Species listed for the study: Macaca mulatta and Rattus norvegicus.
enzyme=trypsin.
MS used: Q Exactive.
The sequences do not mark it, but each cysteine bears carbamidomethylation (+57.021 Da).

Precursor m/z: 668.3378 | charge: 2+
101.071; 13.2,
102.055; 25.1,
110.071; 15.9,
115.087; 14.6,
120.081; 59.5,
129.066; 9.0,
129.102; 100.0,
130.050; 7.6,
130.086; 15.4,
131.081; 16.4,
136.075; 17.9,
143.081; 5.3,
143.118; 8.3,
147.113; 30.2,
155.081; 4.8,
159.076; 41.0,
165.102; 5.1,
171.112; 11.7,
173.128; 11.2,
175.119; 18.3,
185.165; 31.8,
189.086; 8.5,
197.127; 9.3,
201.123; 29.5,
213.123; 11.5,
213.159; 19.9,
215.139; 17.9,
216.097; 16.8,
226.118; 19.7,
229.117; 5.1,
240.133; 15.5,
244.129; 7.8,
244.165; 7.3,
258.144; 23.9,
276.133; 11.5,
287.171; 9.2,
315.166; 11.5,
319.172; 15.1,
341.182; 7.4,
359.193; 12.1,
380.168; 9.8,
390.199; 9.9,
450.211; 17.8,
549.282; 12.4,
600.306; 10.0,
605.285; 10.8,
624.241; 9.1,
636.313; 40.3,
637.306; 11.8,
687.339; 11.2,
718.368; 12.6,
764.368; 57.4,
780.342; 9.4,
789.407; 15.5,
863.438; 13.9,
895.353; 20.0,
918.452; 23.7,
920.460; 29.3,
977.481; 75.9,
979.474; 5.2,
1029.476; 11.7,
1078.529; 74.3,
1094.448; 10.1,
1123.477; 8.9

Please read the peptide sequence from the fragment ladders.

The neutral mass is 1334.661 Da for the 2+ precursor at m/z 668.3378.

y ions in order from the C-terminus, measured from water plus a proton (19.018):
y1 175.119: +156.101 = R
y3 319.172: +144.053 = a mass that would fit G + S
y4 450.211: +131.039 = M
y5 549.282: +99.071 = V
y6 636.313: +87.031 = S
y7 764.368: +128.055 = Q
y8 863.438: +99.070 = V
y9 920.460: +57.022 = G
y10 977.481: +57.021 = G
y11 1078.529: +101.048 = T
The gap from the last y ion to the whole peptide (MH+) is 257.14, which corresponds to a mass that would fit E + K, or R + T

b series read N-terminus first; origin at a proton (1.007):
b2 159.076: +158.069 = a mass that would fit A + S, or G + T
b3 258.144: +99.068 = V
b4 359.193: +101.049 = T

These steps get as far as [158.069 Da]VTGGVQSVM[144.053 Da]R, leaving the gaps open.

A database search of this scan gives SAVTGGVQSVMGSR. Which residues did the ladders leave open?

- SA: calculated 158.069, observed 158.069
- GS: calculated 144.053, observed 144.053
The whole peptide comes to 1334.661 Da, against 1334.661 measured.

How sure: 99%
Ion assignments: 101.071 immonium Q | 131.081 a2 | 159.076 b2 | 175.119 y1 | 216.097 internal TGG | 240.133 b3-18 | 258.144 b3 | 315.166 internal VQS | 319.172 y3 | 341.182 b4-18 | 359.193 b4 | 450.211 y4 | 549.282 y5 | 636.313 y6 | 764.368 y7 | 863.438 y8 | 920.460 y9 | 977.481 y10 | 1078.529 y11
Another precursor seems to contribute: AAFQEALNTAGDK, 2+, precursor 668.33. Ions: 143.081 b2 | 147.113 y1 | 390.199 y4 | 605.285 y6 | 718.368 y7 | 789.407 y8 | 918.452 y9